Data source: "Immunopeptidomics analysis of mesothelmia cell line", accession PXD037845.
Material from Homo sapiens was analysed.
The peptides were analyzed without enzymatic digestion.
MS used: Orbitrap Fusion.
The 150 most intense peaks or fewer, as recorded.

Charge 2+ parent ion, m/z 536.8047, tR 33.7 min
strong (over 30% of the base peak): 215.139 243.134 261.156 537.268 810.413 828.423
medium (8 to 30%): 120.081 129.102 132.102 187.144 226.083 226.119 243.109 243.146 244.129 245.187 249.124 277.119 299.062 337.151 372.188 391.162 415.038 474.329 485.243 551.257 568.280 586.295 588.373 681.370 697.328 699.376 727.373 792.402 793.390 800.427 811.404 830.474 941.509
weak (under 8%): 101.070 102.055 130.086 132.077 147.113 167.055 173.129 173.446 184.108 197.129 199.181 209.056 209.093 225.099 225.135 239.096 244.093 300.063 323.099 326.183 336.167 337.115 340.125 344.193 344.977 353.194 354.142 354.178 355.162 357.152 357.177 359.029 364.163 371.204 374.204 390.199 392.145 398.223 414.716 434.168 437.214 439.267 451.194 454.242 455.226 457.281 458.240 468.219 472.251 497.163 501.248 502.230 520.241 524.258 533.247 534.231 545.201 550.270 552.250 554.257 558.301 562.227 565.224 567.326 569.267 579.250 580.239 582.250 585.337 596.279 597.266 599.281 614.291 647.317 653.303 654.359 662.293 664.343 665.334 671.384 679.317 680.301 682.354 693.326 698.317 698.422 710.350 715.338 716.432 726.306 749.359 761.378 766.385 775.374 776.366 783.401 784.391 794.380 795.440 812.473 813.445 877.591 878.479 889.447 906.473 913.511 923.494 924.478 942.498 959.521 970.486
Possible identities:
  LENQNKTLI (very high)
Mods: none
Molecular formula: C46H81N13O16
Calculated mass: 1071.5924 Da
Intensity explained: 33%
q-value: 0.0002
Observed mass: 1071.595 Da
Peak identities: y1 132.102, y2 245.187, y4 474.329, y5 588.373, y6 716.432, y7 830.474, y8 959.521, b2 243.134, b3 357.177, b5 599.281, b6 727.373, b7 828.423, b7 2+ 414.716, b8 941.509, y6-H2O 698.422, y7-NH3 813.445, y8-NH3 942.498, b5-NH3 582.250, b6-NH3 710.350, b7-H2O 810.413, b8-H2O 923.494, b8-NH3 924.478, a2 215.139, a6 699.376, a7 800.427, a8 913.511, internal-NKT-H2O 326.183, internal-NKT 344.193, internal-NQN 357.152, internal-QNK 371.204, internal-NKTL 457.281, internal-QNKT 472.251, immonium Q 101.070, immonium E 102.055